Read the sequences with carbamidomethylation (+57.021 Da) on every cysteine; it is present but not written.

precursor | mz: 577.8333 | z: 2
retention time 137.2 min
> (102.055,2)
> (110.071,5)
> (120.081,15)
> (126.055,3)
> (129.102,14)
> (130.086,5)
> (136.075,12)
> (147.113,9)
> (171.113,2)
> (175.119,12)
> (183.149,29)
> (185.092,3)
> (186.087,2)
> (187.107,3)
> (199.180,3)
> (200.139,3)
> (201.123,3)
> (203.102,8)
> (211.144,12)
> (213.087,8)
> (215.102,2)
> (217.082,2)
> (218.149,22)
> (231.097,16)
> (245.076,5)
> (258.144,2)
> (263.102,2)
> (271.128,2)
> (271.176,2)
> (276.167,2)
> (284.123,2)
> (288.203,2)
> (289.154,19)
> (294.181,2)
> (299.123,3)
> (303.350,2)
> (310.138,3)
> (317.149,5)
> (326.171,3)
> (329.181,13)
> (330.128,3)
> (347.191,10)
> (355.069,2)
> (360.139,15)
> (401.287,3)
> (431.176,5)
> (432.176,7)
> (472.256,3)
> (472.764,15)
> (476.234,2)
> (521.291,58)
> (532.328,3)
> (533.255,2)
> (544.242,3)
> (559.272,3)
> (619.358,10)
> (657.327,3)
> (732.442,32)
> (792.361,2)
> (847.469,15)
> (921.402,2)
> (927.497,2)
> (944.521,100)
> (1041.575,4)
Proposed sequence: LPPDLSMIIR
Estimated confidence: 99%
Modified residues: none | Calculated monoisotopic mass: 1153.6529 Da | Error: -0.8 ppm | Cleavages seen: 9 of 9 | Order not shown by the fragments: none
Labelled peaks:
944.521 y8
521.291 y9++
732.442 y6
183.149 a2
847.469 y7
472.764 y8++
211.144 b2
175.119 y1
619.358 y5
213.087 PD internal
1041.575 y9
326.171 PDL internal
657.327 PDLSMI internal
532.328 y4
201.123 LS internal
310.138 PPD internal
185.092 PD-CO internal
401.287 y3
544.242 PDLSM internal
288.203 y2
927.497 y8-NH3
271.176 y2-NH3

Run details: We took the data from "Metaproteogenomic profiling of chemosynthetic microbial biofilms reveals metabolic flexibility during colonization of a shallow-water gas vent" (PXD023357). Digested with trypsin.